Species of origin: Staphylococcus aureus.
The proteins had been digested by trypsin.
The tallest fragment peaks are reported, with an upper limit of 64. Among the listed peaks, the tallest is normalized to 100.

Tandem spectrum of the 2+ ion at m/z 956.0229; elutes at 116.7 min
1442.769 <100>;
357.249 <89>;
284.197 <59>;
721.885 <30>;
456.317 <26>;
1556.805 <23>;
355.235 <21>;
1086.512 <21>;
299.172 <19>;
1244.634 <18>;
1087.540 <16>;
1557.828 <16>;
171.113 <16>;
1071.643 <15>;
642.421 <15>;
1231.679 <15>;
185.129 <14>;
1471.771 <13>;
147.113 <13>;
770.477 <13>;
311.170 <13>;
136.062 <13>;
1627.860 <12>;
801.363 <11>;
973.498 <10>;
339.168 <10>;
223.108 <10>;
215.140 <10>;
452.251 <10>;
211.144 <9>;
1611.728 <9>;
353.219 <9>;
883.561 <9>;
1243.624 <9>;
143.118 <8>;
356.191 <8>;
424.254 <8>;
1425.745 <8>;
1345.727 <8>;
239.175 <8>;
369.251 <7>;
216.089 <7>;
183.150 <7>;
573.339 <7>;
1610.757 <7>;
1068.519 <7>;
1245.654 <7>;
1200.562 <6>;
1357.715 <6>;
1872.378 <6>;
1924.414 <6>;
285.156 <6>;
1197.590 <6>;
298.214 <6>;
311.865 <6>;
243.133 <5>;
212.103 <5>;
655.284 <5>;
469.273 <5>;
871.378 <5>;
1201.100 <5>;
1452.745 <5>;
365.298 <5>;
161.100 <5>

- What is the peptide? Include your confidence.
  GIIANPNC[Carbamidomethyl]STIQSVVPLK 99%

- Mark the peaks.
  147.113 = y(1) | 357.249 = y(3) | 456.317 = y(4) | 642.421 = y(6) | 770.477 = y(7) | 883.561 = y(8) | 1071.643 = y(10) | 1231.679 = y(11) | 1345.727 = y(12) | 1442.769 = y(13) | 721.885 = y(13)(2+) | 1556.805 = y(14) | 1627.860 = y(15) | 171.113 = b(2) | 284.197 = b(3) | 355.235 = b(4) | 469.273 = b(5) | 1425.745 = y(13)-NH3 | 452.251 = b(5)-NH3 | 143.118 = a(2) | 183.150 = int PL-CO | 211.144 = int PL | 212.103 = int NP | 215.140 = int TI | 299.172 = int IAN
Probable second peptide in the scan: AIIAANLGVNPTSDGEVIR (2+, m/z 955.52): 185.129 = b(2) | 298.214 = b(3) | 369.251 = b(4) | 573.339 = y(5) | 973.498 = y(9) | 1087.540 = y(10) | 1243.624 = y(12)